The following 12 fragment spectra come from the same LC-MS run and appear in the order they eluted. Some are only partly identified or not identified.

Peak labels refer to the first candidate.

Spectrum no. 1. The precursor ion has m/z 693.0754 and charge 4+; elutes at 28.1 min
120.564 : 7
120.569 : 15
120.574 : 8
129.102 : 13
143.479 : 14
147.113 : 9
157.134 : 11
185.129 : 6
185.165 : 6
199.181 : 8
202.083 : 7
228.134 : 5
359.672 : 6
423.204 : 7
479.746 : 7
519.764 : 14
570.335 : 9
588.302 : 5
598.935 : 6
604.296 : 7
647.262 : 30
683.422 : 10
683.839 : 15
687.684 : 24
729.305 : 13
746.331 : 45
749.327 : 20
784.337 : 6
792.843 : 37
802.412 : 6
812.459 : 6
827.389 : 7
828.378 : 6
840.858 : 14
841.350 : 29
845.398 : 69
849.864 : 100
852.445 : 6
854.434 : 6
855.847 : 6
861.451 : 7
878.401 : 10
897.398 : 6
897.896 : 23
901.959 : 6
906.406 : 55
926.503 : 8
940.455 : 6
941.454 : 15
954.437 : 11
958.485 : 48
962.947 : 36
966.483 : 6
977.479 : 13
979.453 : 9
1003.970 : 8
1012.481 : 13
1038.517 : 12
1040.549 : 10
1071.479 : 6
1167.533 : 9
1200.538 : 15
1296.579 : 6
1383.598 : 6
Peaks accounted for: no assignments
Rank 1: no confident match
Precursor neutral mass: 2768.272 Da

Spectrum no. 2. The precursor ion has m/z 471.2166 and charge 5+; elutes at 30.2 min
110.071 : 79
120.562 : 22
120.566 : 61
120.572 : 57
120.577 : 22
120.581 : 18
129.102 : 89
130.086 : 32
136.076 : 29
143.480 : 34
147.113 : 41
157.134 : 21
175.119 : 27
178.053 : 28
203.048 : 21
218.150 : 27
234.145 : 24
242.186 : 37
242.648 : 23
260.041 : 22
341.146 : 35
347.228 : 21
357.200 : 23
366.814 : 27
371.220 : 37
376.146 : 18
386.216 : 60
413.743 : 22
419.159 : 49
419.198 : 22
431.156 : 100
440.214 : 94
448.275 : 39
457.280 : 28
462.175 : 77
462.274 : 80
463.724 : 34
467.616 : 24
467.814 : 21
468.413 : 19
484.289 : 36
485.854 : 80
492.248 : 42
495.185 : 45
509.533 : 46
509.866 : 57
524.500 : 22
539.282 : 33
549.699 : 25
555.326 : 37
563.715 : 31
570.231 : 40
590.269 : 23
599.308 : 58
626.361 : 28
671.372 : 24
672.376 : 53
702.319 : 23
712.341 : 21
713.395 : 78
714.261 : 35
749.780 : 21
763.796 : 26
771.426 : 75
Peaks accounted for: y1 at 147.113, y2 at 234.145, y3 at 347.228, y4 at 484.289, y4(2+) at 242.648, y5 at 555.326, y6 at 626.361, y7 at 713.395, y7(2+) at 357.200, y8(2+) at 413.743, b7(2+) at 431.156, b8(2+) at 495.185, b9(2+) at 563.715, b9(3+) at 376.146, b10(3+) at 419.159, b11(3+) at 462.175, b12(3+) at 485.854, b13(2+) at 763.796, b13(3+) at 509.533, y1-H2O at 129.102, y1-NH3 at 130.086, prec-H2O(5+) at 467.616, prec-NH3(5+) at 467.814, imm. H at 110.071, b13(3+) M+1 at 509.866
Rank 1: M(ox)EES(-h2o)RDDQHEEAALSAAHLSK (20%); else M(ox)EESRD(-h2o)DQHEEAALSAAHLSK (20%); else M(ox)EESRDD(-h2o)QHEEAALSAAHLSK (20%); else M(ox)E(-h2o)ESRDDQHEEAALSAAHLSK (15%); else anything else (25%)
Precursor neutral mass: 2351.047 Da

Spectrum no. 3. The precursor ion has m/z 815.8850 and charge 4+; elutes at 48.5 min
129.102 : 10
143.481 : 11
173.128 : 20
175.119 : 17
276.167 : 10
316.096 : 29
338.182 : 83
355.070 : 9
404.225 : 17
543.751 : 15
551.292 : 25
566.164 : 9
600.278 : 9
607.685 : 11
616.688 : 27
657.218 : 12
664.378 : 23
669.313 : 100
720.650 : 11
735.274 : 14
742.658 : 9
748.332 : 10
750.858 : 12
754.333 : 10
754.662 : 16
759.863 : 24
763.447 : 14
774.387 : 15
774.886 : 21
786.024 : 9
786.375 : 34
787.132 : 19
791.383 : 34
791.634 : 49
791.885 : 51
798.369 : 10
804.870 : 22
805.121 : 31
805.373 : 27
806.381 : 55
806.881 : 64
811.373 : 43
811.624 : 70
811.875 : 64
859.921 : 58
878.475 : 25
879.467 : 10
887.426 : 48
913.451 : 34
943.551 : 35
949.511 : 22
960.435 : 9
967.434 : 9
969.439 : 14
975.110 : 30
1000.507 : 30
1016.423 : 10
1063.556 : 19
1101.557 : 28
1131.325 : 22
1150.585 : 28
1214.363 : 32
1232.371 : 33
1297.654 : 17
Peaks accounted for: y1 at 175.119, y2 at 338.182, y4 at 600.278, y6 at 786.375, y7 at 887.426, y8 at 1000.507, y9 at 1101.557, y9(2+) at 551.292, b10(2+) at 543.751, b19(2+) at 1016.423, b20(3+) at 720.650, b21(3+) at 754.333, b27(3+) at 975.110, prec-H2O(4+) at 811.373, prec-NH3(4+) at 811.624, b21(3+) M+1 at 754.662, prec-NH3(4+) M+1 at 811.875
Rank 1: AADDRNETGRP(ox)ATPTM(ox)EADKTLTSVFDYR (20%); else AADDRNETGRPATP(ox)TM(ox)EADKTLTSVFDYR (20%); else anything else (60%)
Precursor neutral mass: 3259.511 Da

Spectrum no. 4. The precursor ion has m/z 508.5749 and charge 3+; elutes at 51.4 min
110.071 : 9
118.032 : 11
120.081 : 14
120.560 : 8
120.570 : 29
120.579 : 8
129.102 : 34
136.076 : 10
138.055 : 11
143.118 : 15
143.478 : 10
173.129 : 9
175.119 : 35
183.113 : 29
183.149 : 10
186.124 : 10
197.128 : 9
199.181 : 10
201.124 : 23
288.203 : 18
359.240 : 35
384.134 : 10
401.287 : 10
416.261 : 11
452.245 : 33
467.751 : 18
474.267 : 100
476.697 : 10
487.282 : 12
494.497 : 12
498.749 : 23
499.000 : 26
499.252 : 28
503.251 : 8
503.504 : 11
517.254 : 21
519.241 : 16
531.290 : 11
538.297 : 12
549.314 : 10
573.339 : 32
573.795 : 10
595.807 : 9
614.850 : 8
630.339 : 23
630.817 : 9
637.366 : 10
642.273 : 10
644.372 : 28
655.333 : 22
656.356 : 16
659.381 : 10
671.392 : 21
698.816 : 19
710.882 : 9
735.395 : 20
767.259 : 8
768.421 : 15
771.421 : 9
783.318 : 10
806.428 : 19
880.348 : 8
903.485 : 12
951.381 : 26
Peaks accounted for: y1 at 175.119, y2 at 288.203, y3 at 359.240, y4 at 474.267, y5 at 573.339, y6 at 644.372, b6 at 767.259, b6(2+) at 384.134, b7 at 880.348, b8 at 951.381
Rank 1: KLMDPELAVDALR, carrying an iron(III) ion in place of three protons (+52.911 Da) at an undetermined site (90%)
Precursor neutral mass: 1522.703 Da

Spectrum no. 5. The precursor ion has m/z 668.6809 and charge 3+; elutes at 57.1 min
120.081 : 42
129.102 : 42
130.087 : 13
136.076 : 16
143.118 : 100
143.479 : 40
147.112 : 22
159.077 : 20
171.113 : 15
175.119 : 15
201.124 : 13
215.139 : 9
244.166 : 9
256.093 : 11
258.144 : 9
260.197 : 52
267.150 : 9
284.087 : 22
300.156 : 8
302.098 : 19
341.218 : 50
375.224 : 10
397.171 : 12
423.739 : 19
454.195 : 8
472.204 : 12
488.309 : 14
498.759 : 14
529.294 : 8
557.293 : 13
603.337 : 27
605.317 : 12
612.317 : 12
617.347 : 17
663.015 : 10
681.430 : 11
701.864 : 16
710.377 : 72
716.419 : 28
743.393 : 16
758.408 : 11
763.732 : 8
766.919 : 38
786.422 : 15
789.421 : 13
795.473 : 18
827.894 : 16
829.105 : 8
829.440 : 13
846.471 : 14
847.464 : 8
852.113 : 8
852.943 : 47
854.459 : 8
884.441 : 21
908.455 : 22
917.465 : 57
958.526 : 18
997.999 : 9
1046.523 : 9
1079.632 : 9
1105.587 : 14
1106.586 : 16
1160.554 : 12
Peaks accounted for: y1 at 147.112, y2 at 260.197, y3 at 375.224, y4 at 488.309, y5 at 603.337, y6 at 716.419, y8 at 958.526, y9 at 1105.587, y10(2+) at 617.347, y12(2+) at 710.377, y13(2+) at 766.919, y14(2+) at 852.943, y15(2+) at 917.465, b2 at 171.113, b3 at 300.156, b4 at 472.204, b9 at 1046.523, b10 at 1160.554, y1-H2O at 129.102, y1-NH3 at 130.087, y12-NH3(2+) at 701.864, y13-NH3(2+) at 758.408, y15-H2O(2+) at 908.455, b4-H2O at 454.195, a2 at 143.118, internal EK at 258.144, internal ED(cam)-H2O at 284.087, internal ED(cam) at 302.098, imm. F at 120.081, y9 M+1 at 1106.586
Rank 1: GIED(cam)LGEKFNQLDLDLK (90%)
Molecular formula: C88H142N22O31
Theoretical neutral mass: 2003.0211 Da
Bond coverage: 14 of 16
Precursor neutral mass: 2003.021 Da

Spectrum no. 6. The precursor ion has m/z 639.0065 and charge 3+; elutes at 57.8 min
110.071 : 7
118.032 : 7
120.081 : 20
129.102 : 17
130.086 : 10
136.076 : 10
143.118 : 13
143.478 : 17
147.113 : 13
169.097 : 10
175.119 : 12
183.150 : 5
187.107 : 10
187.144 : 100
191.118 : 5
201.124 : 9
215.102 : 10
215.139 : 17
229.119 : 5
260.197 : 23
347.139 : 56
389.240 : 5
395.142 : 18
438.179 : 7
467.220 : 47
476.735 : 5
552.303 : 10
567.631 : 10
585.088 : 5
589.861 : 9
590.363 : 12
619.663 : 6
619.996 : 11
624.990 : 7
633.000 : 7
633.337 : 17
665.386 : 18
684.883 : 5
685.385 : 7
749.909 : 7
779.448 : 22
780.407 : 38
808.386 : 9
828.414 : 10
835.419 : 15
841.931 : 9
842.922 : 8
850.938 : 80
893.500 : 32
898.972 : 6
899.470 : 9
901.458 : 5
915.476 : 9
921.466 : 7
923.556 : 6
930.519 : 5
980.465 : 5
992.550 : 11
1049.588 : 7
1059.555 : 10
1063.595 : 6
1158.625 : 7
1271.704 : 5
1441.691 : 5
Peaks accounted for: y1 at 147.113, y2 at 260.197, y3 at 389.240, y4 at 552.303, y5 at 665.386, y6 at 780.407, y7 at 893.500, y9 at 1063.595, y13(2+) at 749.909, y15(2+) at 850.938, y15(3+) at 567.631, b2 at 215.139, b15(2+) at 828.414, y1-H2O at 129.102, y1-NH3 at 130.086, y15-H2O(2+) at 841.931, y16-NH3(2+) at 898.972, a2 at 187.144, prec-H2O(3+) at 633.000, internal IS at 201.124, internal ID at 229.119, imm. Y at 136.076, y16-NH3(2+) M+1 at 899.470
Rank 1: TISDKDGIAVIDLYELK plus a sodium ion in place of a proton (+21.982 Da), site not determined (90%)
Precursor neutral mass: 1913.998 Da

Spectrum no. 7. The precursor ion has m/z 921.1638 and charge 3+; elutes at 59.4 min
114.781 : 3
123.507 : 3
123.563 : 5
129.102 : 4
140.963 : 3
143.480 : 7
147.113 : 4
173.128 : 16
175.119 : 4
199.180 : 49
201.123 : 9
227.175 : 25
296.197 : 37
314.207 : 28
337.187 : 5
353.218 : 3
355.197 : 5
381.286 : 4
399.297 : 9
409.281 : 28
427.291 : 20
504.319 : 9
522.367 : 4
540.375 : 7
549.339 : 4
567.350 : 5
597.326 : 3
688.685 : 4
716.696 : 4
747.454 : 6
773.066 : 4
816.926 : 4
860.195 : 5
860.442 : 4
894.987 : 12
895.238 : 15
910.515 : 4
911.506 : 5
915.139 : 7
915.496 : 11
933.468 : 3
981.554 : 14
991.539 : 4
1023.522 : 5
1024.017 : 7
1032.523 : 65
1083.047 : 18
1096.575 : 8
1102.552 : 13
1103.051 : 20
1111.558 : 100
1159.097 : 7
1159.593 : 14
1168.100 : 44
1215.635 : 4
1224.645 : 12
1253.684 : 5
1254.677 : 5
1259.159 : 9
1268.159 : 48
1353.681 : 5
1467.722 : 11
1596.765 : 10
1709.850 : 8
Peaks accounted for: y1 at 147.113, y4 at 504.319, y6 at 747.454, y7 at 910.515, y8 at 981.554, y9 at 1096.575, y10 at 1224.645, y11 at 1353.681, y12 at 1467.722, y13 at 1596.765, y14 at 1709.850, y15(2+) at 933.468, y17(2+) at 1032.523, y18(2+) at 1083.047, y19(2+) at 1111.558, y20(2+) at 1168.100, y22(2+) at 1268.159, b2 at 227.175, b3 at 314.207, b4 at 427.291, b5 at 540.375, y1-H2O at 129.102, y17-H2O(2+) at 1023.522, y17-NH3(2+) at 1024.017, y19-H2O(2+) at 1102.552, y19-NH3(2+) at 1103.051, y20-H2O(2+) at 1159.097, y20-NH3(2+) at 1159.593, y21-H2O(2+) at 1215.635, y22-H2O(2+) at 1259.159, b3-H2O at 296.197, b4-H2O at 409.281, b5-H2O at 522.367, a2 at 199.180, a4 at 399.297, prec-NH3(3+) at 915.496, internal IS-CO at 173.128, internal IS at 201.123, internal PTK(fo)-H2O at 337.187, internal PTK(fo) at 355.197, internal PTK(fo)LE at 597.326
Rank 1: IISILGTPTK(fo)LENEQDAYSRPLFK (80%); else IISILGTPT(fo)KLENEQDAYSRPLFK (5%)
Precursor neutral mass: 2760.470 Da

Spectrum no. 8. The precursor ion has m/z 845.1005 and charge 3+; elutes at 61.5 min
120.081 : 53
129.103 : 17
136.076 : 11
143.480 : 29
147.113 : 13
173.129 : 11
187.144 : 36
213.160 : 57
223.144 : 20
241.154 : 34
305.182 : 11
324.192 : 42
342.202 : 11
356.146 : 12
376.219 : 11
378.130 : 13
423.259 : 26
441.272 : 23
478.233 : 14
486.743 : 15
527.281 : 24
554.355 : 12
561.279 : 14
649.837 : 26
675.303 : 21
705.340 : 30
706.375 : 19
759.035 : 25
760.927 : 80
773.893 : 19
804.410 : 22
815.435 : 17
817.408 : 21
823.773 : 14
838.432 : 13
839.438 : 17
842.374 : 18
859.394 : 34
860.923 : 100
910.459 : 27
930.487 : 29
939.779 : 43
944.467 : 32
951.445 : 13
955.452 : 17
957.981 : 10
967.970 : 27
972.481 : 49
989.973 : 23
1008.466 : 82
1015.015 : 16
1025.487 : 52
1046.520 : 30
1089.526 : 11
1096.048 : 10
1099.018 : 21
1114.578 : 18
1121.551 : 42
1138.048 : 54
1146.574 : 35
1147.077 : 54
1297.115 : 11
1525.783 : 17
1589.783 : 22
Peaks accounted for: y1 at 147.113, y3 at 305.182, y4 at 376.219, y7 at 705.340, y8 at 804.410, y9 at 951.445, y10 at 1008.466, y11 at 1121.551, y11(2+) at 561.279, y15 at 1589.783, y1-H2O at 129.103, y10-CH4SO at 944.467, y15-CH4SO at 1525.783, a2 at 187.144, prec-CH4SO(3+) at 823.773
Rank 1: ITTVLNMK(carb)PEEILGM(ox)VEEAAGTK (30%); else (carb)-ITTVLNMKPEEILGM(ox)VEEAAGTK (10%); else anything else (60%)
Precursor neutral mass: 2532.280 Da

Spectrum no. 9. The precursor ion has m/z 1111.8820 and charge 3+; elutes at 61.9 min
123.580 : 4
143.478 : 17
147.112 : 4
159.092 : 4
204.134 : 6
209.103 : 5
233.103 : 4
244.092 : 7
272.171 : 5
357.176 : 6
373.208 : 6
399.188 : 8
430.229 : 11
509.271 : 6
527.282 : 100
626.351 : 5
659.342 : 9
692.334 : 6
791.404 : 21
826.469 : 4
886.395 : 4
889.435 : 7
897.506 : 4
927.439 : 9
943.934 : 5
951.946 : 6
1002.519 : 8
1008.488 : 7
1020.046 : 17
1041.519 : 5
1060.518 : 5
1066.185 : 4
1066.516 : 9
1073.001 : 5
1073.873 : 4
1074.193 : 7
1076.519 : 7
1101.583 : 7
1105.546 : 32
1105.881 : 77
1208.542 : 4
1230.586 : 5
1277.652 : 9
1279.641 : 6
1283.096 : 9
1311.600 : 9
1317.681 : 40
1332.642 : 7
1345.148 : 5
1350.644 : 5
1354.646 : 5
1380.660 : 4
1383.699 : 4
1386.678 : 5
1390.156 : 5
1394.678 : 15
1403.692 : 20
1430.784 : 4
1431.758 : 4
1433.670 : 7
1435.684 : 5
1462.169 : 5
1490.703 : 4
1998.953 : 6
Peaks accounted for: no assignments
Rank 1: not identified
Precursor neutral mass: 3332.624 Da

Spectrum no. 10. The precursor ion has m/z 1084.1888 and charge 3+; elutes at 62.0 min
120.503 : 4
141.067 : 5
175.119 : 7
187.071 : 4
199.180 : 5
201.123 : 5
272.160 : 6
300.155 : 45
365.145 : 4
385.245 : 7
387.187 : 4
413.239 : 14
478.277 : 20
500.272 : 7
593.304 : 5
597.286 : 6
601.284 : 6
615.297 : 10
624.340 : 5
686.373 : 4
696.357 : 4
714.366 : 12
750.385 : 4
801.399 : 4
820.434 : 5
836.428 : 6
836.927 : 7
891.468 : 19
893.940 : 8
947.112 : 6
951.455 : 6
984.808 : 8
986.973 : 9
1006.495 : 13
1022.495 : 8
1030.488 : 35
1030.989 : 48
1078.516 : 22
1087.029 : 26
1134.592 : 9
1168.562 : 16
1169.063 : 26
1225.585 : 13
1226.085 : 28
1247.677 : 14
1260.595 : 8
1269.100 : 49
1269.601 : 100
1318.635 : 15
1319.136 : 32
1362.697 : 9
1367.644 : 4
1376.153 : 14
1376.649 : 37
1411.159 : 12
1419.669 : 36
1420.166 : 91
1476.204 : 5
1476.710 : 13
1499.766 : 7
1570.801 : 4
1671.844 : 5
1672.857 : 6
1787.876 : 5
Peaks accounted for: y1 at 175.119, y3 at 478.277, y4 at 593.304, y6 at 820.434, y7 at 891.468, y8 at 1006.495, y9 at 1134.592, y10 at 1247.677, y10(2+) at 624.340, y11 at 1362.697, y12 at 1499.766, y12(2+) at 750.385, y13 at 1570.801, y14 at 1671.844, y14(2+) at 836.428, y15(2+) at 893.940, y16(2+) at 951.455, y17(2+) at 986.973, y18(2+) at 1030.488, y19(2+) at 1087.029, y20(2+) at 1168.562, y21(2+) at 1225.585, y22(2+) at 1269.100, y23(2+) at 1318.635, y24(2+) at 1376.153, y25(2+) at 1419.669, y26(2+) at 1476.204, b2 at 187.071, b3 at 300.155, b4 at 413.239, b5 at 500.272, b6 at 615.297, b7 at 714.366, b8 at 801.399, y24-NH3(2+) at 1367.644, y25-NH3(2+) at 1411.159, b6-H2O at 597.286, b7-H2O at 696.357, a3 at 272.160, a4 at 385.245, a7 at 686.373, internal LS at 201.123, internal SNY at 365.145, internal ISAD at 387.187, y14(2+) M+1 at 836.927, y18(2+) M+1 at 1030.989, y20(2+) M+1 at 1169.063, y21(2+) M+1 at 1226.085, y22(2+) M+1 at 1269.601, y23(2+) M+1 at 1319.136, y24(2+) M+1 at 1376.649, y25(2+) M+1 at 1420.166, y26(2+) M+1 at 1476.710, y14 M+1 at 1672.857
Rank 1: ADLLSDVSNYISADDTAHDLKDANIDW(kyn)LR (85%); else anything else (15%)
Molecular formula: C139H216N38O52
Theoretical neutral mass: 3249.5426 Da
Bond coverage: 25 of 28
Precursor neutral mass: 3249.545 Da

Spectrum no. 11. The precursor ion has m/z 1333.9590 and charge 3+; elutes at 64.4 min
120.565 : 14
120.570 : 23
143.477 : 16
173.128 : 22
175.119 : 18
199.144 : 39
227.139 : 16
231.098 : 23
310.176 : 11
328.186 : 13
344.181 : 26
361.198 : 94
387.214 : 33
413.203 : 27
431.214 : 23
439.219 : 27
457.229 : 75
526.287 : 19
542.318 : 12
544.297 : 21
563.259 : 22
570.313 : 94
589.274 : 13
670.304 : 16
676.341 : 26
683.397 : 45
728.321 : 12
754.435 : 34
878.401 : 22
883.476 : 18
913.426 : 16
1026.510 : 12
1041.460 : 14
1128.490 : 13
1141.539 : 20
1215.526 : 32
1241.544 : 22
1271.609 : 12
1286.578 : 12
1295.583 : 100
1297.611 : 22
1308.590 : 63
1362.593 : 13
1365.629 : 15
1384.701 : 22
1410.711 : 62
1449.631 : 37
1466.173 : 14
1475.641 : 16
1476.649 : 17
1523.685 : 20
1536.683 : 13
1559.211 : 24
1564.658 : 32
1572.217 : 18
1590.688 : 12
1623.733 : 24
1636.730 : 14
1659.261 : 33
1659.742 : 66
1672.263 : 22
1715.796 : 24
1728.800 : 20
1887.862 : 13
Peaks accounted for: y1 at 175.119, y2 at 361.198, y4 at 563.259, y5 at 676.341, y7 at 878.401, y8 at 1041.460, y9 at 1128.490, y10 at 1215.526, y11 at 1362.593, y12 at 1449.631, y13 at 1564.658, y22(2+) at 1295.583, y25(2+) at 1466.173, y26(2+) at 1523.685, y27(2+) at 1559.211, y28(2+) at 1623.733, y30(2+) at 1715.796, b2 at 227.139, b3 at 328.186, b4 at 457.229, b5 at 570.313, b6 at 683.397, b7 at 754.435, b8 at 883.476, b12 at 1297.611, b13 at 1410.711, y14-H2O at 1659.742, y22-H2O(2+) at 1286.578, b3-H2O at 310.176, b4-H2O at 439.219, a2 at 199.144, a5 at 542.318, internal TE at 231.098, internal ITE at 344.181, internal PSEQID at 670.304
Rank 1: (+26)-SITEIIAEADNNIPSEQIDKDIDSFSSYSDISDWR (85%); else anything else (15%)
Theoretical neutral mass: 3998.8545 Da
Bond coverage: 22 of 34
Precursor neutral mass: 3998.855 Da

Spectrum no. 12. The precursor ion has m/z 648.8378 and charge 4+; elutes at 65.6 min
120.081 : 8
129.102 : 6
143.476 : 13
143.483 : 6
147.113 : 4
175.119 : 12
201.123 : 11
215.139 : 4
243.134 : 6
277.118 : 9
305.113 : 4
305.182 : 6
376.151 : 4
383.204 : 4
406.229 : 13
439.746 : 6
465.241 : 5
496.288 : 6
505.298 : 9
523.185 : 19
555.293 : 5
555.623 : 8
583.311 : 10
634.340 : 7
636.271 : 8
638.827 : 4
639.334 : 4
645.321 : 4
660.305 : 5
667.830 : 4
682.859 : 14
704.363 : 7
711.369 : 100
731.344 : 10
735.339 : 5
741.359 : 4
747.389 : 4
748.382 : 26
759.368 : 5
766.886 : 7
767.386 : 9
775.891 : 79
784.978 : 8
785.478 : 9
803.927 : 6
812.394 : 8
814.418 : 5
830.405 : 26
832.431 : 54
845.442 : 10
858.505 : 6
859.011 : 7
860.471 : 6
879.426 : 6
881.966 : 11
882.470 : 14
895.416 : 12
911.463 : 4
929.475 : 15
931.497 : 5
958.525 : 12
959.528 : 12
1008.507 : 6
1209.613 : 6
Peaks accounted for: y1 at 175.119, y6(2+) at 383.204, y7(2+) at 439.746, y8(2+) at 496.288, y9(2+) at 583.311, y11(2+) at 682.859, y12(2+) at 711.369, y13(2+) at 775.891, y14(2+) at 832.431, y14(3+) at 555.293, y15(2+) at 881.966, y16(2+) at 931.497, b6 at 660.305, b7 at 731.344, b8 at 830.405, b9 at 929.475, b22(2+) at 1209.613, y6-H2O at 747.389, y7-H2O at 860.471, y10-NH3(2+) at 638.827, y13-H2O(2+) at 766.886, b8-H2O at 812.394, b9-H2O at 911.463, internal SI at 201.123, internal LE-CO at 215.139, internal LE at 243.134, y14(3+) M+1 at 555.623, y10-NH3(2+) M+1 at 639.334, y13-H2O(2+) M+1 at 767.386, y15(2+) M+1 at 882.470
Rank 1: ASIQEMAVVLEGAQC(pam)IIGYRVDR (90%)
Molecular formula: C111H186N32O35S2
Theoretical neutral mass: 2591.3200 Da
Bond coverage: 12 of 22
Precursor neutral mass: 2591.322 Da

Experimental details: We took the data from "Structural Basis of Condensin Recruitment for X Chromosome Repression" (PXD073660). Organism: Caenorhabditis elegans. Recombinant proteins cross-linked with 0.5 mM BS3, cross-linked bands excised from SDS-PAGE, in-gel trypsin digest; Vanquish Neo with 50 cm µPAC Neo column, 60 min gradient; Orbitrap Ascend DDA, stepped HCD. The sample: treatment: BS3 cross-linking; dose: 0.5 mM BS3; extract: in-gel trypsin digest of cross-linked bands. Cleavage enzyme: trypsin. Mass spectrometer: Orbitrap Ascend.